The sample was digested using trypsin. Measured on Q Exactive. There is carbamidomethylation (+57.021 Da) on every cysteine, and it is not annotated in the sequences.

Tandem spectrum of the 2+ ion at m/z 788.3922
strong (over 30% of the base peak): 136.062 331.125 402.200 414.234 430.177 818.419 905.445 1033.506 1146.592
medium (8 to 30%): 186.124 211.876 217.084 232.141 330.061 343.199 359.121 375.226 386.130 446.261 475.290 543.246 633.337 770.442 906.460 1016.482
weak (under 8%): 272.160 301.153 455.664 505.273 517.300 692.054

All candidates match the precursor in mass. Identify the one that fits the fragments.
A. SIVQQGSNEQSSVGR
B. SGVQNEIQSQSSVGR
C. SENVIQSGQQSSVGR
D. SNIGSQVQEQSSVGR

C; SENVIQSGQQSSVGR.

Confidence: very strong, 99%
Labelled peaks: 1146.592 y11 | 1033.506 y10 | 905.445 y9 | 331.125 b3 | 402.200 int. QSSV | 818.419 y8 | 1016.482 y10-NH3 | 217.084 b2 | 633.337 y6 | 232.141 y2 | 505.273 y5